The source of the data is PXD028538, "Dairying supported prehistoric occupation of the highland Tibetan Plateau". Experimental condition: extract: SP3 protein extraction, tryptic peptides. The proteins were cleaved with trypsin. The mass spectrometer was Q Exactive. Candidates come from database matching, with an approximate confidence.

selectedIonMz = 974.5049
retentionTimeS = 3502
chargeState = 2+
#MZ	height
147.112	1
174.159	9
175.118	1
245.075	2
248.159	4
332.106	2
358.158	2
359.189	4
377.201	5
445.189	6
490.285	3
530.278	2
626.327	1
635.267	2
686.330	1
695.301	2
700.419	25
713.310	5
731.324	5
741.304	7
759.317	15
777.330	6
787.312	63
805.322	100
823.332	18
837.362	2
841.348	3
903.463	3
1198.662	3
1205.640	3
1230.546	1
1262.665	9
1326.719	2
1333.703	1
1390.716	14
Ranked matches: {"LSDELGAGSM(ox)TGLPLIETK": "almost certain"}
Modified residues: oxidation on M10
Matched intensity: 26%
Cleavages seen: 10 of 18
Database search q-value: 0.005
Assigned peaks: y1 at 147.112, y2 at 248.159, SDE internal at 332.106, DEL internal at 358.158, y3-H2O at 359.189, y3 at 377.201, b4 at 445.189, y4 at 490.285, b7 at 686.330, y6 at 700.419, y12-CH4SO at 1198.662, y11 at 1205.640, y12 at 1262.665, y14-CH4SO at 1326.719, y13 at 1333.703, y14 at 1390.716